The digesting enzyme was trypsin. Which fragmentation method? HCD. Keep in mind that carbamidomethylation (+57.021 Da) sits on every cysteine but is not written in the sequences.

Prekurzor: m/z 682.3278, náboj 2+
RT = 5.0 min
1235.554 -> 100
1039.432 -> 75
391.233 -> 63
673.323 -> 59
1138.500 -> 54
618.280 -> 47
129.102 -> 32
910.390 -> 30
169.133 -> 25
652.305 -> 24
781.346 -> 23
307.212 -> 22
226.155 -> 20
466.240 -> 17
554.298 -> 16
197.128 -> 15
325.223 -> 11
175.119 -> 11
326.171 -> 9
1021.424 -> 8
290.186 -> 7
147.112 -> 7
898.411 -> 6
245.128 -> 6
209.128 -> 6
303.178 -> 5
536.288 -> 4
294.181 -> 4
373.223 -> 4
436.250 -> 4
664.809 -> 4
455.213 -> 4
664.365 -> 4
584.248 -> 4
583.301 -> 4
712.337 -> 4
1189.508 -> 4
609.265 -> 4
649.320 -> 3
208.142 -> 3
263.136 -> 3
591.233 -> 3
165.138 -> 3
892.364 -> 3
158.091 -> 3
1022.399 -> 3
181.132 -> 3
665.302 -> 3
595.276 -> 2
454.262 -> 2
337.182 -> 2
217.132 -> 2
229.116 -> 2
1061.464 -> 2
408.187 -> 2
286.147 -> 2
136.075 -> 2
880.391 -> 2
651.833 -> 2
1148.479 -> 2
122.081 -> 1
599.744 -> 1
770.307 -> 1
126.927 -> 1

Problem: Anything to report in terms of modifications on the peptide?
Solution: Negative.

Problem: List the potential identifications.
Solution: KPVEEEGEYGAR
Assignment confidence: 0.99

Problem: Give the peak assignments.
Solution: 136.08 = Imm-Y | 158.09 = y1-NH3 | 169.13 = internal PV-CO | 175.12 = y1 | 197.13 = internal PV | 208.14 = b2-H2O | 209.13 = b2-NH3 | 226.16 = b2 | 229.12 = internal VE | 286.15 = y3-NH3 | 303.18 = y3 | 307.21 = b3-H2O | 325.22 = b3 | 326.17 = internal PVE | 436.25 = b4-H2O | 454.26 = b4 | 455.21 = internal PVEE | 466.24 = y4 | 618.28 = y11^2 | 652.31 = y6 | 673.32 = prec-H2O^2 | 781.35 = y7 | 898.41 = b8 | 910.39 = y8 | 1021.42 = y9-H2O | 1022.40 = y9-NH3 | 1039.43 = y9 | 1138.50 = y10 | 1235.55 = y11

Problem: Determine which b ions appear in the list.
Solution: b2, b3, b4 and b8.

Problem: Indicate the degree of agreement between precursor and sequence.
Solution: The error is -0.4 ppm, given a calculated m/z of 682.3281.

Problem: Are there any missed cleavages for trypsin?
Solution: No.

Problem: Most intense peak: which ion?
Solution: The annotation at m/z 1235.554 is y11, which stands for the last 11 residues (PVEEEGEYGAR), charge 1+.